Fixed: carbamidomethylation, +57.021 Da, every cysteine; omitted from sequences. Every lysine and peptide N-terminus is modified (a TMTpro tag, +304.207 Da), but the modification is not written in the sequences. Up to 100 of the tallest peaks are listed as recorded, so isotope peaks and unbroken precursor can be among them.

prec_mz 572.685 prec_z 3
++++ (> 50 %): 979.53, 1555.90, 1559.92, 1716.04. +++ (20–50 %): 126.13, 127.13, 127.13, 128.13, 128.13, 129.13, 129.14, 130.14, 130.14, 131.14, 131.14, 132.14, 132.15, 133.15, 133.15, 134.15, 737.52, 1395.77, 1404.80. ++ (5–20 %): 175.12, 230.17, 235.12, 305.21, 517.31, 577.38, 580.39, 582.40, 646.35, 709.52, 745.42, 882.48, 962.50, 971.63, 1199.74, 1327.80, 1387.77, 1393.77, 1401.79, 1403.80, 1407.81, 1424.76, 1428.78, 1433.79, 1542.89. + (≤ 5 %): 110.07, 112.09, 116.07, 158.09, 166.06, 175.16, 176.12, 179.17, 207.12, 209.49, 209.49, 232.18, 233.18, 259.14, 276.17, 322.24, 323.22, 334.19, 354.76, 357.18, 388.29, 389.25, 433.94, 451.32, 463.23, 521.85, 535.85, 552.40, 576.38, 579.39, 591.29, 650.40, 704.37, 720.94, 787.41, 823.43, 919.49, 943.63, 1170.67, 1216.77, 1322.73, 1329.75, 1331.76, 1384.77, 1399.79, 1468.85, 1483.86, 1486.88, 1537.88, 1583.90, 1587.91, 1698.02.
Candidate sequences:
* KPHVEQITR, probability 99%
Formula: C64[13C]14H132N18[15N]4O20; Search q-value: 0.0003; Protein: THAP domain-containing protein 4 isoform X2 (THAP4, A0A9F2RAK5); Position in protein: 532-540; Neutral mass: 1715.033 Da; Stretches of unproven order: none
Annotated peaks: 110.07 imm H, 112.09 imm R-NH3, 126.13 tag reporter, 127.13 tag reporter, 127.13 tag reporter, 128.13 tag reporter, 128.13 tag reporter, 129.13 tag reporter, 129.14 tag reporter, 130.14 tag reporter, 130.14 tag reporter, 131.14 tag reporter, 131.14 tag reporter, 132.14 tag reporter, 132.15 tag reporter, 133.15 tag reporter, 133.15 tag reporter, 134.15 tag reporter, 158.09 y1-NH3, 175.12 y1, 176.12 y1 isotope, 259.14 y2-NH3, 276.17 y2, 305.21 tag ion, 334.19 int PHV, 357.18 int VEQ, 389.25 y3, 463.23 int PHVE, 517.31 y4, 535.85 b4^2, 591.29 int PHVEQ, 646.35 y5, 704.37 int PHVEQI, 709.52 a1, 720.94 b7^2, 737.52 b1, 745.42 y6, 882.48 y7, 943.63 a3, 962.50 y8-NH3, 971.63 b3, 979.53 y8, 1199.74 b5, 1327.80 b6, 1716.04 precursor

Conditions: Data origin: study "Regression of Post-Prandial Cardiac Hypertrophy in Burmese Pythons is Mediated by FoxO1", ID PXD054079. Taxon: Python bivittatus. The sample: material: heart ventricle tissue; mixed: pooled feeding timepoints (TMT multiplex). The proteins were cleaved with trypsin. MS instrument: Q Exactive HF-X. Fragment peaks have been charge-reduced to 1+ wherever their charge could be determined.